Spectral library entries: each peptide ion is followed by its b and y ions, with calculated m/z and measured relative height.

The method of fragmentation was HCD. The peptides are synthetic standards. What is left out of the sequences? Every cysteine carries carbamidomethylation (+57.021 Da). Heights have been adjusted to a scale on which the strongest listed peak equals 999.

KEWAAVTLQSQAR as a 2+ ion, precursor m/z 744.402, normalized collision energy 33
175.1190 / 135 y1, 246.1561 / 19 y2, 258.1448 / 170 b2,
374.2146 / 18 y3, 444.2242 / 160 b3, 461.2467 / 146 y4,
487.2749 / 61 y9++, 515.2612 / 167 b4, 586.2984 / 196 b5,
589.3052 / 209 y5, 685.3668 / 184 b6, 702.3893 / 272 y6,
786.4145 / 90 b7, 803.4370 / 984 y7, 899.4985 / 23 b8,
902.5054 / 726 y8, 973.5425 / 999 y9, 1027.5571 / 19 b9,
1044.5796 / 843 y10, 1230.6589 / 787 y11, 1359.7015 / 332 y12

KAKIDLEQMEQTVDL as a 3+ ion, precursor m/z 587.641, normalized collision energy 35
132.1019 / 850 y1, 200.1394 / 85 b2, 247.1288 / 999 y2,
441.3184 / 57 b4, 463.7689 / 120 b8++, 529.2892 / 103 b9++,
556.3453 / 113 b5, 593.8105 / 135 b10++, 657.8397 / 147 b11++,
669.4294 / 113 b6, 708.3636 / 112 b12++, 798.4720 / 173 b7,
815.4113 / 76 b14++, 926.5306 / 185 b8, 1057.5710 / 162 b9,
1186.6136 / 159 b10

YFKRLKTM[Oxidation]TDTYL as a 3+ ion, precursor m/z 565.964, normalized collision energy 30
132.1019 / 910 y1, 295.1652 / 188 y2, 311.1390 / 37 b2,
396.2129 / 5 y3, 418.7607 / 6 b6++, 439.2340 / 6 b3,
542.8022 / 25 b8++, 593.3260 / 57 b9++, 595.3351 / 37 b4,
650.8395 / 210 b10++, 701.3634 / 999 b11++, 708.4191 / 30 b5,
782.8951 / 821 b12++, 836.5141 / 40 b6, 937.5618 / 18 b7,
1084.5972 / 8 b8, 1300.6719 / 9 b10

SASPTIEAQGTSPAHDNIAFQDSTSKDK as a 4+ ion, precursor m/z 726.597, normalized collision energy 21
147.1128 / 13 y1, 159.0764 / 361 b2, 246.1084 / 362 b3,
333.1768 / 11 y6++, 444.2089 / 25 b5, 454.7196 / 11 y8++,
528.2538 / 35 y9++, 557.2930 / 31 b6, 563.7724 / 12 y10++,
591.9516 / 39 y16+++, 620.9623 / 26 y17+++, 654.6448 / 16 y18+++,
673.6520 / 59 y19+++, 677.3359 / 17 y12++, 686.3356 / 17 b7,
716.3382 / 71 y20+++, 718.3442 / 179 b15++, 734.8494 / 9 y13++,
740.0172 / 87 y21+++, 780.3734 / 29 y7, 783.0314 / 190 y22+++,
803.3788 / 22 y14++, 820.7261 / 97 y23+++, 838.8973 / 9 y15++,
854.4086 / 100 y24+++, 881.4158 / 55 b26+++, 885.4312 / 10 b9,
886.7596 / 846 y25+++, 887.4238 / 999 y16++, 889.4212 / 20 b18++,
908.4319 / 23 y8, 915.7703 / 391 y26+++, 924.9398 / 13 b19++,
930.9398 / 30 y17++, 939.4493 / 23 y27+++, 981.4636 / 17 y18++,
998.4739 / 10 b20++, 1009.9743 / 69 y19++, 1055.5004 / 18 y9,
1109.5222 / 18 y21++, 1174.0435 / 14 y22++, 1230.5854 / 12 y23++